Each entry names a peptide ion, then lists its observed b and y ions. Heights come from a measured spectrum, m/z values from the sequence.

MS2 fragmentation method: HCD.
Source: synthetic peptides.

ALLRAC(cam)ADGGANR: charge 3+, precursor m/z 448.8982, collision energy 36
175.119 = 0.32 y1
185.128 = 0.19 b2
289.162 = 0.12 y2
360.199 = 0.14 y3
417.220 = 0.22 y4
454.314 = 0.08 b4
474.242 = 1.00 y5
524.241 = 0.12 y10++
525.351 = 0.04 b5
580.783 = 0.97 y11++
589.269 = 0.33 y6
637.325 = 0.13 y12++
660.306 = 0.14 y7
685.381 = 0.12 b6
756.419 = 0.02 b7
820.337 = 0.10 y8
871.445 = 0.05 b8
891.374 = 0.20 y9

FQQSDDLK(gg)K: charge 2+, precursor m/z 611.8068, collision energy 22
147.113 = 0.11 y1
276.134 = 0.82 b2
404.193 = 0.20 b3
474.243 = 0.10 y7++
491.225 = 0.05 b4
502.335 = 0.08 y3
538.273 = 0.20 y8++
606.252 = 0.06 b5
617.362 = 0.08 y4
721.279 = 0.05 b6
732.389 = 0.11 y5
819.421 = 0.42 y6
947.479 = 1.00 y7
1076.501 = 0.13 b8

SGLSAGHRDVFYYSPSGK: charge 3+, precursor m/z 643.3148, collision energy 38
145.061 = 0.13 b2
147.113 = 0.12 y1
204.134 = 0.42 y2
258.145 = 0.17 b3
291.166 = 0.30 y3
345.177 = 0.04 b4
388.219 = 1.00 y4
441.215 = 0.13 b9++
475.251 = 0.43 y5
490.749 = 0.08 b10++
564.283 = 0.09 b11++
638.314 = 0.18 y6
645.815 = 0.05 b12++
659.825 = 0.02 y11++
728.354 = 0.02 y12++
756.865 = 0.09 y13++
792.384 = 0.10 y14++
801.378 = 0.12 y7
835.900 = 0.17 y15++
881.422 = 0.07 b9
892.442 = 0.02 y16++
920.952 = 0.01 y17++
948.446 = 0.07 y8
980.491 = 0.03 b10
1127.559 = 0.05 b11
1453.686 = 0.01 b13

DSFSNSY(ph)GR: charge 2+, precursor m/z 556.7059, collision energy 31
175.119 = 0.06 y1
203.066 = 0.12 b2
232.140 = 0.06 y2
350.135 = 0.03 b3
382.142 = 0.01 y6++
437.167 = 0.03 b4
455.676 = 0.09 y7++
475.170 = 0.14 y3
562.202 = 0.39 y4
676.245 = 0.50 y5
763.277 = 1.00 y6
910.345 = 0.14 y7